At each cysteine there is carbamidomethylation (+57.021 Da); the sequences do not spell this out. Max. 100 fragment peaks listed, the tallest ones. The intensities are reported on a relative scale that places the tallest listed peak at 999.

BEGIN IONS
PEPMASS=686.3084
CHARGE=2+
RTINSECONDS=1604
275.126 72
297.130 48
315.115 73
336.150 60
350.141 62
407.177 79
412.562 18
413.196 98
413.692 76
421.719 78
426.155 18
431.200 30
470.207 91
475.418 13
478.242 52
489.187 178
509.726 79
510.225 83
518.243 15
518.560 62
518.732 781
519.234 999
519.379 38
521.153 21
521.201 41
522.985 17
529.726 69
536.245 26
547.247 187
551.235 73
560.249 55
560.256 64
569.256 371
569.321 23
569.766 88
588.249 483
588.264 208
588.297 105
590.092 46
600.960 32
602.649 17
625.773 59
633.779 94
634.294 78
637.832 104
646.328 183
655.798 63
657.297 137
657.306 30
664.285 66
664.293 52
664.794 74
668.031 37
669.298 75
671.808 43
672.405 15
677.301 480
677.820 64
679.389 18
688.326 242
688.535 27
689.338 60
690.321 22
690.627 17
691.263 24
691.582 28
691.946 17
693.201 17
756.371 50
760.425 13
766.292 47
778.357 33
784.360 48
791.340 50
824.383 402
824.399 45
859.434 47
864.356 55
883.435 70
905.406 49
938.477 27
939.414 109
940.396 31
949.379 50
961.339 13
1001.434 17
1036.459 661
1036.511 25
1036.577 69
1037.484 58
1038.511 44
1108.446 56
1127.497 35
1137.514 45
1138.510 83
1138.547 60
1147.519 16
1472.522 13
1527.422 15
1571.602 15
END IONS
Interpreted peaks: [(519.234, "y8^2 iso1"), (518.732, "y8^2"), (1036.459, "y8"), (588.249, "y4"), (677.301, "parent-18^2"), (824.383, "y6"), (569.256, "y9^2"), (489.187, "y3"), (939.414, "y7"), (633.779, "y10-18^2"), (470.207, "y7^2"), (510.225, "y8-17^2"), (509.726, "y8-18^2"), (883.435, "b8"), (336.150, "b3"), (1108.446, "b9-18"), (560.249, "y9-18^2"), (756.371, "a7"), (784.360, "b7"), (1137.514, "y9")]
Best hit: SFTPDHVVY(+79.97)AR (0.99)
Chemical formula: C59H87N16O20P
Monoisotopic mass: 1370.6020 Da
Mass error: +0.2 ppm
Intensity explained: 55%
Bonds covered: 6 of 10
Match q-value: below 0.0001
Organism: Homo sapiens

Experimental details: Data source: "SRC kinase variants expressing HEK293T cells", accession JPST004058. The sample originates from Homo sapiens. Sample conditions: strain: HEK293T; material: cell lysate; extract: TiO2 phosphopeptide enrichment. Digestion of the proteins employed trypsin.